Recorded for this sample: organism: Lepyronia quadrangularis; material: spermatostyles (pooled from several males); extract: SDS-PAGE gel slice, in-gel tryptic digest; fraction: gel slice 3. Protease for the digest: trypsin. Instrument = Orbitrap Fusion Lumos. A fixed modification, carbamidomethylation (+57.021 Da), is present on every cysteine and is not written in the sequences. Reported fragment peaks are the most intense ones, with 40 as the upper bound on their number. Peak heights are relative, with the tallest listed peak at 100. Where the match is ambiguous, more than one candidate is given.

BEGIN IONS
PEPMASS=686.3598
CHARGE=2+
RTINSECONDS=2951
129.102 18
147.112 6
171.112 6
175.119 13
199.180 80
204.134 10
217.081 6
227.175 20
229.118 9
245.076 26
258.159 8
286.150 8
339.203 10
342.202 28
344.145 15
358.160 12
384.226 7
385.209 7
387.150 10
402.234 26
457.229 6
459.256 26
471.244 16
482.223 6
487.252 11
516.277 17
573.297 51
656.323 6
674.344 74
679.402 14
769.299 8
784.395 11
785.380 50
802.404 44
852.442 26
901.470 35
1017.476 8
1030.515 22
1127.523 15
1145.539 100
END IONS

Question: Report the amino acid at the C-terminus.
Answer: K, that is, lysine.

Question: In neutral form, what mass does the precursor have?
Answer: Mass (neutral) 1370.705 Da, computed as (m/z − 1.00728) × 2.

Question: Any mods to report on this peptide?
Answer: No modifications to list.

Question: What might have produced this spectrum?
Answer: LIDEVQTGGGPTGK
Confidence: firm

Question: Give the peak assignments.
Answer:
1145.54 y12
199.18 a2
674.34 y8
573.30 y7
785.38 y9-NH3
802.40 y9
901.47 y10
342.20 b3
245.08 int(DE)
459.26 y5
402.23 y4
1030.52 y11
227.18 b2
129.10 y1-H2O
516.28 y6
471.24 b4
344.15 int(DEV)
1127.52 y12-H2O
358.16 int(IDE)
784.40 y9-H2O
204.13 y2
229.12 int(ID)
385.21 y4-NH3
384.23 y4-H2O
457.23 int(IDEV)
217.08 int(DE-CO)
147.11 y1

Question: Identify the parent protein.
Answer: (S)-3-amino-2-methylpropionate transaminase (g.39442, A0A1B6FKA1, Cuerna arida), residues 322 to 335.

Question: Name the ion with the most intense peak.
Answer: It is y12 at m/z 1145.539: the last 12 residues (DEVQTGGGPTGK), charge 1+.

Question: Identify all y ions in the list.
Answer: y1, y2, y4, y5, y6, y7, y8, y9, y10, y11 and y12.